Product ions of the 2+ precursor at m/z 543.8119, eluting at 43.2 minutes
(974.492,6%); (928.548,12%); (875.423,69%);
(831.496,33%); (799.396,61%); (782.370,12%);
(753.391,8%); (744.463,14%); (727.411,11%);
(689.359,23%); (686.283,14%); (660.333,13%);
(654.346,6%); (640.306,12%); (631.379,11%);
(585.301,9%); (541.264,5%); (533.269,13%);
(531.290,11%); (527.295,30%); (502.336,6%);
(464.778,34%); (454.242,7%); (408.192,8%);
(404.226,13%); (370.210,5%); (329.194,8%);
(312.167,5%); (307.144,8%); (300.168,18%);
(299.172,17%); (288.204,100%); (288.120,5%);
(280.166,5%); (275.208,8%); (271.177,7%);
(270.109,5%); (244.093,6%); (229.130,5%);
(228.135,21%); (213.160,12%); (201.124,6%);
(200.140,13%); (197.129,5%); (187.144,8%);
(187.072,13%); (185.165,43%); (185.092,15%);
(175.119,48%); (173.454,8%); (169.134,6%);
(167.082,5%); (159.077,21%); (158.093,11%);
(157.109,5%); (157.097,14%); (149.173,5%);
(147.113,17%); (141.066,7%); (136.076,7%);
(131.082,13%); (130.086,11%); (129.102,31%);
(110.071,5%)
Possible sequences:
1) ASPSIENLKK	very high
Molecular formula: C47H83N13O16; Calculated mass: 1085.6081 Da; Error: +1.1 ppm; Intensity explained: 25%; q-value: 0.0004; Observed mass: 1085.609 Da; Order not shown by the fragments: A1-S2, N7-L8
Fragment ions:
(974.492,6%) <unassigned>; (928.548,12%) <y8>; (875.423,69%) <unassigned>;
(831.496,33%) <y7>; (799.396,61%) <unassigned>; (782.370,12%) <unassigned>;
(753.391,8%) <unassigned>; (744.463,14%) <y6>; (727.411,11%) <unassigned>;
(689.359,23%) <unassigned>; (686.283,14%) <unassigned>; (660.333,13%) <unassigned>;
(654.346,6%) <int(PSIENL)>; (640.306,12%) <unassigned>; (631.379,11%) <y5>;
(585.301,9%) <unassigned>; (541.264,5%) <int(PSIEN)>; (533.269,13%) <unassigned>;
(531.290,11%) <unassigned>; (527.295,30%) <unassigned>; (502.336,6%) <y4>;
(464.778,34%) <y8(2+)>; (454.242,7%) <unassigned>; (408.192,8%) <unassigned>;
(404.226,13%) <unassigned>; (370.210,5%) <unassigned>; (329.194,8%) <unassigned>;
(312.167,5%) <unassigned>; (307.144,8%) <unassigned>; (300.168,18%) <unassigned>;
(299.172,17%) <unassigned>; (288.204,100%) <unassigned>; (288.120,5%) <unassigned>;
(280.166,5%) <unassigned>; (275.208,8%) <y2>; (271.177,7%) <unassigned>;
(270.109,5%) <unassigned>; (244.093,6%) <unassigned>; (229.130,5%) <unassigned>;
(228.135,21%) <a3>; (213.160,12%) <unassigned>; (201.124,6%) <unassigned>;
(200.140,13%) <unassigned>; (197.129,5%) <unassigned>; (187.144,8%) <unassigned>;
(187.072,13%) <unassigned>; (185.165,43%) <unassigned>; (185.092,15%) <unassigned>;
(175.119,48%) <unassigned>; (173.454,8%) <unassigned>; (169.134,6%) <unassigned>;
(167.082,5%) <unassigned>; (159.077,21%) <b2>; (158.093,11%) <unassigned>;
(157.109,5%) <unassigned>; (157.097,14%) <unassigned>; (149.173,5%) <unassigned>;
(147.113,17%) <y1>; (141.066,7%) <b2-H2O>; (136.076,7%) <unassigned>;
(131.082,13%) <a2>; (130.086,11%) <y1-NH3>; (129.102,31%) <y1-H2O>;
(110.071,5%) <unassigned>

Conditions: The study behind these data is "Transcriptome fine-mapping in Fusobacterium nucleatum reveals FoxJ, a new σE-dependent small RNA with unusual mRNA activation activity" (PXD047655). Origin (species): Fusobacterium nucleatum subsp. nucleatum ATCC 23726. Experimental condition: strain: ATCC 23726; material: cells; genome: NZ_CP028109.1. The protease here was trypsin. Spectra were acquired by HCD fragmentation; the instrument was Orbitrap Fusion.